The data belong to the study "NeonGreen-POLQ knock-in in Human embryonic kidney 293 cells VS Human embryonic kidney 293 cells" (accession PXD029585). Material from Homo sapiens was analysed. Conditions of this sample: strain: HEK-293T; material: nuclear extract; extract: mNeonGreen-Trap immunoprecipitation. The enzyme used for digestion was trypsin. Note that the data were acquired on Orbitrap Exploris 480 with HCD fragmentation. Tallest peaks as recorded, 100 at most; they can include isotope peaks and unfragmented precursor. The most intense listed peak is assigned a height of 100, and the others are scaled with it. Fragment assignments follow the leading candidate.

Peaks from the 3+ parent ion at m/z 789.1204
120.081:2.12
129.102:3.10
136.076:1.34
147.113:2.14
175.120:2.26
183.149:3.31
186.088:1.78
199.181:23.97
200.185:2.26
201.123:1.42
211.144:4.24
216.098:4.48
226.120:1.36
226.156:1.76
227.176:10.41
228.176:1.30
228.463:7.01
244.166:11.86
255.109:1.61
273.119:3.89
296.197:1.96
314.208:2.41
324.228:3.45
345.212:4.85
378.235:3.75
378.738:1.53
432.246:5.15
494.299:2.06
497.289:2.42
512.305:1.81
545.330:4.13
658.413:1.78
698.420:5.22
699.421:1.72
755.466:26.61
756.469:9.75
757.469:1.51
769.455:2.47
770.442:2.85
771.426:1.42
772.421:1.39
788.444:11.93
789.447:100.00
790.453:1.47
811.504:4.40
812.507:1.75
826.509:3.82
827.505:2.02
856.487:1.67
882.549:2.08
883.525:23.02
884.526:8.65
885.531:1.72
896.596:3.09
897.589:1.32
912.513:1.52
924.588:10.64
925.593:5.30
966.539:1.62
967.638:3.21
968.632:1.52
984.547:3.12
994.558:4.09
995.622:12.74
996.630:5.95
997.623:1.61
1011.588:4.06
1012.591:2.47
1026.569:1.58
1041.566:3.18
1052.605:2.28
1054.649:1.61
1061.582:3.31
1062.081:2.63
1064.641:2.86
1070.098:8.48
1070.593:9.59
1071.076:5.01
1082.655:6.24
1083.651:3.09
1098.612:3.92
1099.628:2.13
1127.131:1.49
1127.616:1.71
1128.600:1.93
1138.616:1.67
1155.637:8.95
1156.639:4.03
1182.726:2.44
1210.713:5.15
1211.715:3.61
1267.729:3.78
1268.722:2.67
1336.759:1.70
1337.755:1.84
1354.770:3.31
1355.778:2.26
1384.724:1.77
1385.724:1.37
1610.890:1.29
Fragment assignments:
147.113,y1 +K
244.166,y2 +P
345.212,y3 +T
432.246,y4 +S
545.330,y5 +L
658.413,y6 +L
755.466,y7 +P
378.235,y7(2+)
826.509,y8 +A
883.525,y9 +G
1011.588,y10 +Q
1098.612,y11 +S
1155.637,y12 +G
912.513,y18(2+)
1026.569,y20(2+) +LD
1070.098,y21(2+) +S
227.176,b2 +LL
314.208,b3 +S
698.420,b6 +LDR
811.504,b7 +L
924.588,b8 +L
995.622,b9 +A
1082.655,b10 +S
1210.713,b11 +Q
1267.729,b12 +G
1354.770,b13 +S
1610.890,b16 +QGA
1061.582,b21(2+)
129.102,y1-18
226.156,y2-18
994.558,y10-17
497.289,y10-18(2+)
1138.616,y12-17
296.197,b3-18
1064.641,b10-18
1336.759,b13-18
1337.755,b13-17
1052.605,b21-18(2+)
199.181,a2
896.596,a8
1182.726,a11
183.149,int(PL-28)
186.088,int(QG)
201.123,int(LS)
211.144,int(PL)
216.098,int(SQ)
226.120,int(GAP)
255.109,int(SQG-18)
273.119,int(SQG)
324.228,int(PLL)
512.305,int(PLLST)
200.185,a2 13C
228.176,b2 13C
378.738,y7(2+) 13C
699.421,b6 13C
756.469,y7 13C
757.469,y7 13C2
812.507,b7 13C
827.505,y8 13C
884.526,y9 13C
885.531,y9 13C2
925.593,b8 13C
996.630,b9 13C
1012.591,y10 13C
1062.081,b21(2+) 13C
1070.593,y21(2+) 13C
1083.651,b10 13C
1156.639,y12 13C
1211.715,b11 13C
1268.722,b12 13C
1355.778,b13 13C
Top candidate: LLSLDRLLASQGSQGAPLLSTPK - very high
Molecular formula: C104H181N29O33
Backbone bonds with an ion: 20 of 22
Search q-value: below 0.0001
From protein: Kinesin-like protein KIF22 (KIF22, Q14807)
Location: 443-465
Protein's organism: Homo sapiens
Precursor neutral mass: 2364.339 Da
Order not fixed by the main ion series: L4-D5